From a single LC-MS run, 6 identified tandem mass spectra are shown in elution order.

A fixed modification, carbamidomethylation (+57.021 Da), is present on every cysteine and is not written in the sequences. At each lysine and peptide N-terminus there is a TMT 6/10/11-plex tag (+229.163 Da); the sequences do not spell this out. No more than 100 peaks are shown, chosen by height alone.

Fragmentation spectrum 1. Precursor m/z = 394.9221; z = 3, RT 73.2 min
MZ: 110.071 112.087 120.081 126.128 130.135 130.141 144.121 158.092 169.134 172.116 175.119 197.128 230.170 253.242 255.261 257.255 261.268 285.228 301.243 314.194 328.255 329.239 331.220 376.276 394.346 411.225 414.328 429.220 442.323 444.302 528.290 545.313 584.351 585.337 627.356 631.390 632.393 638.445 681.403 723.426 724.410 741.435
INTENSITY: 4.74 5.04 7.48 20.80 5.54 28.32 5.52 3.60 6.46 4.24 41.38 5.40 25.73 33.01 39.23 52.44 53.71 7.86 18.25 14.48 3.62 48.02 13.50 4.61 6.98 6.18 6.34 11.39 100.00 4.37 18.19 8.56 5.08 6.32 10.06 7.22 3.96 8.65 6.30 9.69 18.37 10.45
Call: VIPVVDRR (confidence 99%)
Identified fragments: 175.119 y1, 331.220 y2, 545.313 y4, 741.435 y6, 329.239 b1, 442.323 b2, 638.445 b4, 158.092 y1-NH3, 314.194 y2-NH3, 429.220 y3-NH3, 528.290 y4-NH3, 627.356 y5-NH3, 723.426 y6-H2O, 724.410 y6-NH3, 301.243 a1, 414.328 a2, 169.134 int. PV-CO, 197.128 int. PV, 411.225 int. PVVD, 112.087 R-NH3 immonium, 230.170 cleaved tag, 126.128 reporter, 130.135 reporter, 130.141 reporter

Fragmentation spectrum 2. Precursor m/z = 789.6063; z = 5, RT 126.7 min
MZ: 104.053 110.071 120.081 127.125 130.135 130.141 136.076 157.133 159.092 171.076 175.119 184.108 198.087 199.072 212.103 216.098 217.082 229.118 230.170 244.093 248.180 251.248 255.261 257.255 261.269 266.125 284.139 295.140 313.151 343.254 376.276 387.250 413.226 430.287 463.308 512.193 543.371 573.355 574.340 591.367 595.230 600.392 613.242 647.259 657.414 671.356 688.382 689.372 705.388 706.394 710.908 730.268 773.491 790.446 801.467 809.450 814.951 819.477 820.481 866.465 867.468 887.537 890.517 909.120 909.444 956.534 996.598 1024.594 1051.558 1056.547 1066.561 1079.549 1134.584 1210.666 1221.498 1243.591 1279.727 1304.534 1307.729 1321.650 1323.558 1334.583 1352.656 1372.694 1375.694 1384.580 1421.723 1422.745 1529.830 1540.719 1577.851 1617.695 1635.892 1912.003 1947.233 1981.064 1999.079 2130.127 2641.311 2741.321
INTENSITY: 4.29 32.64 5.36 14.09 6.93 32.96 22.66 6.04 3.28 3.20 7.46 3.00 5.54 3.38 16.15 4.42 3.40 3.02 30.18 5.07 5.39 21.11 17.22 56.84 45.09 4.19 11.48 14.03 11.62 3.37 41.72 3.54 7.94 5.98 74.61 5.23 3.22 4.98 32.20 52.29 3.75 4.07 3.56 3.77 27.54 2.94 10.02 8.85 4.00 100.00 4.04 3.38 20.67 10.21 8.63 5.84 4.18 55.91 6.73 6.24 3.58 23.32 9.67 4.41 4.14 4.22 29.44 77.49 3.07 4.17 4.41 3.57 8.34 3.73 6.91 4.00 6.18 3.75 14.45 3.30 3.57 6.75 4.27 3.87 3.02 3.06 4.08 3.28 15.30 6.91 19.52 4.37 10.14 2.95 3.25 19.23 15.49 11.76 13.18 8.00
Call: KADNHPWLGGTIYSMHQMDTPNTALDQSK (confidence 99%)
Identified fragments: 376.276 y1, 463.308 y2, 591.367 y3, 706.394 y4, 819.477 y5, 890.517 y6, 773.491 b3, 387.250 b3^2, 887.537 b4, 1024.594 b5, 1307.729 b7, 710.908 b8^2, 1635.892 b11, 956.534 b13^2, 1999.079 b14, 2130.127 b15, 2641.311 b19, 573.355 y3-H2O, 574.340 y3-NH3, 688.382 y4-H2O, 689.372 y4-NH3, 801.467 y5-H2O, 809.450 b11-H2O^2, 1981.064 b14-H2O, 996.598 a5, 1279.727 a7, 184.108 int. PN-CO, 198.087 int. NT-H2O, 199.072 int. DT-H2O, 212.103 int. PN, 216.098 int. NT, 217.082 int. DT, 229.118 int. LD, 244.093 int. DQ, 266.125 int. HQ, 284.139 int. PW, 295.140 int. TPN-H2O, 313.151 int. TPN, 512.193 int. HQMD, 104.053 M immonium, 110.071 H immonium, 136.076 Y immonium, 159.092 W immonium, 230.170 cleaved tag, 127.125 reporter, 130.135 reporter, 130.141 reporter, 820.481 y5 13C

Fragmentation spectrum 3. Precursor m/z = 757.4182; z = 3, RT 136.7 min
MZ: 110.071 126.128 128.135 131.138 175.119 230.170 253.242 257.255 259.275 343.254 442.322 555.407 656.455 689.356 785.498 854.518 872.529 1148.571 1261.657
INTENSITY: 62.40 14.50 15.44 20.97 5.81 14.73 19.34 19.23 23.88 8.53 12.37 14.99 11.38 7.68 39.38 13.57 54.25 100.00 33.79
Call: IVLTESHIGGTMIGEQISR (confidence 99%)
Identified fragments: 175.119 y1, 689.356 y6, 1148.571 y11, 1261.657 y12, 343.254 b1, 442.322 b2, 555.407 b3, 656.455 b4, 785.498 b5, 872.529 b6, 854.518 b6-H2O, 110.071 H immonium, 230.170 cleaved tag, 126.128 reporter, 128.135 reporter, 131.138 reporter

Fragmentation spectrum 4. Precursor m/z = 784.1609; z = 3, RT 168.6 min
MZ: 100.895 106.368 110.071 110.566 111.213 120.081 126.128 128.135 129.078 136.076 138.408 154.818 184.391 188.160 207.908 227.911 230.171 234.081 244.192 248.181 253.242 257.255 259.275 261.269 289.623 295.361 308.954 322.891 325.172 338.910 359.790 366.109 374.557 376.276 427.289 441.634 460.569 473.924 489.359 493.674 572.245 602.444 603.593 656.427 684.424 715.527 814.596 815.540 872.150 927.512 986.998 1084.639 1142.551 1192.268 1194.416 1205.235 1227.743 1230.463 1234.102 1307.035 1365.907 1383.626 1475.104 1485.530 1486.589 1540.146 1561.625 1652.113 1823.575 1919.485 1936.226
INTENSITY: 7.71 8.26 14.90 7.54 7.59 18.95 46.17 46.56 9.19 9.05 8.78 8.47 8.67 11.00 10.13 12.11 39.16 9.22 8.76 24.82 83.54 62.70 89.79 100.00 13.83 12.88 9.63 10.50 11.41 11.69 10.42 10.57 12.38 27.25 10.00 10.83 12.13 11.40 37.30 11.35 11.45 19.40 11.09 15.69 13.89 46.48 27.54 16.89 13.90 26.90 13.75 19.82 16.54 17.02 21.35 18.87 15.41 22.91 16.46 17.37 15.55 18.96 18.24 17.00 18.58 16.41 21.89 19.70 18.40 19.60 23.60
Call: LKDGPDPQNIVLILK (confidence 90%)
Identified fragments: 376.276 y1, 489.359 y2, 602.444 y3, 715.527 y4, 814.596 y5, 815.540 b3, 1084.639 b6, 230.171 cleaved tag, 126.128 reporter, 128.135 reporter

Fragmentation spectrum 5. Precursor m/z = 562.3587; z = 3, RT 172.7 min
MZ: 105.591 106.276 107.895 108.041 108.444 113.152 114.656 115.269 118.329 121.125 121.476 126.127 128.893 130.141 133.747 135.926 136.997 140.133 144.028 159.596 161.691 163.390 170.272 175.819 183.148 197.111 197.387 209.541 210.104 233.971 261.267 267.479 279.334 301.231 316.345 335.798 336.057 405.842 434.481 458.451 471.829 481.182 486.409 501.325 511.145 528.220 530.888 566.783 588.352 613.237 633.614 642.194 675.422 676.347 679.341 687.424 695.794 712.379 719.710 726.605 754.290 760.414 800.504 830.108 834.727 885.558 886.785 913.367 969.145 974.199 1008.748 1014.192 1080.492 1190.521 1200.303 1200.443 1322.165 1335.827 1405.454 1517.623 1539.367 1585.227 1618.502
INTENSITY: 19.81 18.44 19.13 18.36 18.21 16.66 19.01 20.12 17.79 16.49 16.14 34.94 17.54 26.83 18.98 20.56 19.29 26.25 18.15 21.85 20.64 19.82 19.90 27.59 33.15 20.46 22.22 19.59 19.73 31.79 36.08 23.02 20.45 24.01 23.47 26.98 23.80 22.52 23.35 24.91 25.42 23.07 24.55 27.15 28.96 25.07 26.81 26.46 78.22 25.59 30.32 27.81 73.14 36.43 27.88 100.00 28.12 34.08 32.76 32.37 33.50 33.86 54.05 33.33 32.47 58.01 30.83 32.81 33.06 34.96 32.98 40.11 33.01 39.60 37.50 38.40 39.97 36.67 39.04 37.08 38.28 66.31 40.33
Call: GLTSVIPIADIK (confidence 90%)
Identified fragments: 675.422 y4, 885.558 y6, 501.325 b3, 588.352 b4, 687.424 b5, 800.504 b6, 126.127 reporter, 130.141 reporter

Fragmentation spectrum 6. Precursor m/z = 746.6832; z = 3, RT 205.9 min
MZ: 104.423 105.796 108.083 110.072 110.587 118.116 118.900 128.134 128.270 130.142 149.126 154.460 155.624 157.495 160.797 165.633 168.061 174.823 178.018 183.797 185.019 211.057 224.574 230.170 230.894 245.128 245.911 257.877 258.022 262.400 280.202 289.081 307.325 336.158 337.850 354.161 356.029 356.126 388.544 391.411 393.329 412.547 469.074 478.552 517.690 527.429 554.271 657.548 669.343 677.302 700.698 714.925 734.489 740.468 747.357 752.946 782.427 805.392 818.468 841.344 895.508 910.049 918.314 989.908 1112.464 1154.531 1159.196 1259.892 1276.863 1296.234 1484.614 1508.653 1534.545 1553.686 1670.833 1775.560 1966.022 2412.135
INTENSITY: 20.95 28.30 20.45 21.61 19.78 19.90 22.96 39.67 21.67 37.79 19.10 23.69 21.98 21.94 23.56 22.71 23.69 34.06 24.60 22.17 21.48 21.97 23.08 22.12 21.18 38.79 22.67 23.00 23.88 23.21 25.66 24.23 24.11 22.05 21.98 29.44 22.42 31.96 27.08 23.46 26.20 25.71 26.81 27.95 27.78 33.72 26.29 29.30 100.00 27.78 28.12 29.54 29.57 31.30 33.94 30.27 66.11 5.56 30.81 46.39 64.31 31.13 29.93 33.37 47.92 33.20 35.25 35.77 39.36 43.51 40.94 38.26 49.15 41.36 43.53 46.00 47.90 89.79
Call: FYELLCAGVDQFCCAR (confidence 90%)
Identified fragments: 841.344 y6, 1112.464 y9, 669.343 b3, 782.427 b4, 895.508 b5, 230.170 cleaved tag, 128.134 reporter, 130.142 reporter

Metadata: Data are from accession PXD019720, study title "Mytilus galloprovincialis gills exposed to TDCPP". Derived from Mytilus galloprovincialis. Experimental condition: run type: fraction series; material: gills; mixed conditions: control, solvent control (acetone) and TDCPP 10 µg/L at 7 and 28 days; extract: high pH reversed-phase peptide fraction; fraction: fraction 7. The enzyme used for digestion was trypsin. Instrument used: LTQ Orbitrap Elite.